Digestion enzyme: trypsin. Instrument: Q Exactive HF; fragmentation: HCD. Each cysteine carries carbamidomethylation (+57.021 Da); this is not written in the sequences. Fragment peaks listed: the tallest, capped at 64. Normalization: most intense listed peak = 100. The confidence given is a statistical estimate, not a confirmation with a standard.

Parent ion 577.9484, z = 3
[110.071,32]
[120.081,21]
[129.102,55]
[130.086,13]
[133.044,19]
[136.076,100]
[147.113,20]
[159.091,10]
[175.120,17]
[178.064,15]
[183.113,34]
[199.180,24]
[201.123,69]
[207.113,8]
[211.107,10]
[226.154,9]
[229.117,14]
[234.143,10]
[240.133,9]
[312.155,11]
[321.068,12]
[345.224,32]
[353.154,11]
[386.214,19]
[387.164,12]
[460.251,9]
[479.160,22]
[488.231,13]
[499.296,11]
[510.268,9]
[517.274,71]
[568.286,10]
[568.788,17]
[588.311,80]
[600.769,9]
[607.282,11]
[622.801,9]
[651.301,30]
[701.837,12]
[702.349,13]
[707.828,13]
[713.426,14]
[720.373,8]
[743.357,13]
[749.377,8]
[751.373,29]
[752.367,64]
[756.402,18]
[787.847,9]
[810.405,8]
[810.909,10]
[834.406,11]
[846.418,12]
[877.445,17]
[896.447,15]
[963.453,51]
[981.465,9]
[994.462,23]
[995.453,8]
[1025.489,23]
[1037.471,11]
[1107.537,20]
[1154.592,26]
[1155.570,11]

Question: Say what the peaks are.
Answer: 110.071 (imm. H) | 136.076 (imm. Y) | 175.120 (y1+) | 201.123 (a2+) | 211.107 (b2-H2O+) | 229.117 (b2+) | 312.155 (b3-H2O+) | 345.224 (y3+) | 460.251 (y4+) | 488.231 (b5+) | 517.274 (y5+) | 588.311 (y6+) | 607.282 (b6-H2O+) | 622.801 (y11++) | 701.837 (y13++) | 720.373 (b7-H2O+) | 743.357 (y14-H2O++) | 751.373 (y7+) | 752.367 (y14++) | 834.406 (b8-H2O+) | 963.453 (b9-H2O+) | 981.465 (b9+) | 994.462 (y9+) | 1107.537 (y10+)

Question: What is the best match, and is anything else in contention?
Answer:
1. EVTTGHLNEYAGDGLR (99%)

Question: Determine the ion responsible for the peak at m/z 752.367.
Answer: The peak at m/z 752.367 belongs to y14++, i.e. the last 14 residues (TTGHLNEYAGDGLR), charge 2+.

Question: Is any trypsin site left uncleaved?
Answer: None were missed.

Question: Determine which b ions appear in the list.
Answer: b2, b5 and b9.